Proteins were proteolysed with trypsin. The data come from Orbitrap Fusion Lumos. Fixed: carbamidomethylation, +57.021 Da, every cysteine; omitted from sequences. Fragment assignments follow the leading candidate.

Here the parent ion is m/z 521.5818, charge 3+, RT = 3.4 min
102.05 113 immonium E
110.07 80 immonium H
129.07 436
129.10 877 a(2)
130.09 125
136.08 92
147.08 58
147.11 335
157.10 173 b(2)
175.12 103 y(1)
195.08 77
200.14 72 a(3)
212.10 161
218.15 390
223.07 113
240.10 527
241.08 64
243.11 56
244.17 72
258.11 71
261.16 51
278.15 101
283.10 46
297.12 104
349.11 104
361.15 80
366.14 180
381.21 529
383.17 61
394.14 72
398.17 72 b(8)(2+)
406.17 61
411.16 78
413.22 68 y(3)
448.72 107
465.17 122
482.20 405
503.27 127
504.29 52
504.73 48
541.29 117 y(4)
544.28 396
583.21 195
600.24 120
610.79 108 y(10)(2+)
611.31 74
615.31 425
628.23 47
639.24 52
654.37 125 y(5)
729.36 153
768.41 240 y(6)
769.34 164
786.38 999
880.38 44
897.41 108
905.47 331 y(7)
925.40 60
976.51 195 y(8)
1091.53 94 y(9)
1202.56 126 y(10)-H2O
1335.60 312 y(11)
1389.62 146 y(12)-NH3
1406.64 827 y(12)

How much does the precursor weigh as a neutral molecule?
1561.724 Da; that is (m/z − 1.00728) times 3.

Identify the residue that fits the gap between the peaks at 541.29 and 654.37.
The gap is 113.08, which matches leucine or isoleucine (L/I), residue mass 113.08.

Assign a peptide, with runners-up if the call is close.
GVADEDAHNIQTHR (confident, 99%)

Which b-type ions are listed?
b2 and b8.

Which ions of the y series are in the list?
y1, y3, y4, y5, y6, y7, y8, y9, y10, y11 and y12.